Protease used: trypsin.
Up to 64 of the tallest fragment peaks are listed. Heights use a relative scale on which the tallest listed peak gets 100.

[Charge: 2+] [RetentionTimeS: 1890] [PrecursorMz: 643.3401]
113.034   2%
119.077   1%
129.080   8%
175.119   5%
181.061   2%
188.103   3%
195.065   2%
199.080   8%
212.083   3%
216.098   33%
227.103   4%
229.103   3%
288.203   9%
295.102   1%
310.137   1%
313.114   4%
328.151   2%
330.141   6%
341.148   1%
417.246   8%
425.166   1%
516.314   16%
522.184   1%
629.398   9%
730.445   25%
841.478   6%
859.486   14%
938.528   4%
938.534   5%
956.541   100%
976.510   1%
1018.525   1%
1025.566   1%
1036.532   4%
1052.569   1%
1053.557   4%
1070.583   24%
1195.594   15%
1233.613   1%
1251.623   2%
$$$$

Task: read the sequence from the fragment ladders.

The neutral mass of the precursor (m/z 643.3401, 2+) is 1284.666 Da.

The y ladder begins at 19.018 (water plus a proton) and is read from the C-terminus:
y1 175.119: +156.101 = R
y2 288.203: +113.084 = L/I
y3 417.246: +129.043 = E
y4 516.314: +99.068 = V
y5 629.398: +113.084 = L/I
y6 730.445: +101.047 = T
y7 859.486: +129.041 = E
y8 956.541: +97.055 = P
y9 1070.583: +114.042 = N
From the final y ion to the whole peptide (MH+): 215.09 = possibly N + T, or Q + S

Reading the b ions from the N-terminus, with a proton (1.007) as the start:
b2 216.098: +215.091 = possibly N + T, or Q + S
b3 330.141: +114.043 = N

Combined: (215.091 Da)NPETLVELR. These steps give only the mass of each gap. L stands for leucine or isoleucine, which have the same mass.

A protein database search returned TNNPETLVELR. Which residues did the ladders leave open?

TN weighs 215.091, for the gap of 215.091.
The peptide's calculated mass is 1284.667 Da.

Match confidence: confident
Explained peaks:
175.119: y1
188.103: a2
216.098: b2
227.103: int. PE
288.203: y2
310.137: int. PET-18
313.114: b3-17
328.151: int. PET
330.141: b3
341.148: int. NPE
417.246: y3
516.314: y4
629.398: y5
730.445: y6
841.478: y7-18
859.486: y7
938.528: y8-18
956.541: y8
1052.569: y9-18
1053.557: y9-17
1070.583: y9